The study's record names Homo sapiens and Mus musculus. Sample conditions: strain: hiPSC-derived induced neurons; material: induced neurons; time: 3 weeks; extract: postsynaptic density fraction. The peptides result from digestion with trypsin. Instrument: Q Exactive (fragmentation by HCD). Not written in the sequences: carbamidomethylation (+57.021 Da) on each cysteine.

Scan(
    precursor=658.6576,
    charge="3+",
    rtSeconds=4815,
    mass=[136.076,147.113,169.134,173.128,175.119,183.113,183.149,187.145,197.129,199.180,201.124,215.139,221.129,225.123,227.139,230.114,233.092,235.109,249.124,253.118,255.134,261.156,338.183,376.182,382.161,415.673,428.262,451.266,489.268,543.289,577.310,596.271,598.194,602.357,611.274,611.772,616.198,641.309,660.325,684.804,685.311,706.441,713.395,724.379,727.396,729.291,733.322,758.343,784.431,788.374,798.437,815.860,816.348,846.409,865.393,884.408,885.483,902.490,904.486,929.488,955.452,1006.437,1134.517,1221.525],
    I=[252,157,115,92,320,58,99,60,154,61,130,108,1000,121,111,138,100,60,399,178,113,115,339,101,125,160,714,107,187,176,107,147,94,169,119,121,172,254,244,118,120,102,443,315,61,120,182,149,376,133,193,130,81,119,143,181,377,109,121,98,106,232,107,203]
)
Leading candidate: (+42.01)-ACGDSTLTQITAGLDPVGR (confidence 0.35); none of these (confidence 0.65)
Interpreted peaks:
175.12	y1
428.26	y4
543.29	y5
713.40	y7
784.43	y8
885.48	y9
616.20	b6-18
729.29	b7-18
230.11	internal TAG